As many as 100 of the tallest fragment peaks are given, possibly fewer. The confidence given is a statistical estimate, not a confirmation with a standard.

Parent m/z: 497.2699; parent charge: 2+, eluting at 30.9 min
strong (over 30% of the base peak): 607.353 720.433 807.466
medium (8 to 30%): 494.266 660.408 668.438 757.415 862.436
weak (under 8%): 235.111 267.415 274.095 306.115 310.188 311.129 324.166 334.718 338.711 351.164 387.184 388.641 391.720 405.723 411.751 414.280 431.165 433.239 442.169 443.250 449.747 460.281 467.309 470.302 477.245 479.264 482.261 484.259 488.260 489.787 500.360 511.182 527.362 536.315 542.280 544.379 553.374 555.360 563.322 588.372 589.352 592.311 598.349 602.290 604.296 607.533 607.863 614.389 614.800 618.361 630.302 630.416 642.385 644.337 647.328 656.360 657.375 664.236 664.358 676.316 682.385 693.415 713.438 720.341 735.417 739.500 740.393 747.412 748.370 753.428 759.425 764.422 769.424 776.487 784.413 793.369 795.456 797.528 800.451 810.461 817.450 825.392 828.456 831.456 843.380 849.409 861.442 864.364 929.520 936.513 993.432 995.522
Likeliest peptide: GESLIRTAF
Match confidence: 0.99
Competing matches: nothing close
Modified residues: none
Molecular formula: C44H72N12O14
Bonds covered: 8 of 8
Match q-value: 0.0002
Protein match: Protein MON2 homolog (MON2, Q7Z3U7)
Protein positions: 918-926
Neutral mass: 992.525 Da
Order taken from the database: none
Peak assignments: y4 494.266 | y5 607.353 | y6 720.433 | y7 807.466 | y8 936.513 | b3 274.095 | b4 387.184 | b6 656.360 | b7 757.415 | b8 828.456 | y4-17 477.245 | y5-18 589.352 | b5-18 482.261 | b7-17 740.393 | b8-18^2 405.723 | a8 800.451 | parent-18^2 488.260 | internal ESLI 443.250 | internal SLIR 470.302

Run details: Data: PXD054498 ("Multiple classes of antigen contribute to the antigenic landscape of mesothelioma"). The sample was prepared from Homo sapiens. The sample: material: pleural effusion cells; clinical group: epithelioid malignant pleural mesothelioma; extract: HLA class I peptides (W6/32 immunoprecipitation). The peptides were not produced by a protease digestion step. Instrument used: Bruker Daltonics timsTOF series.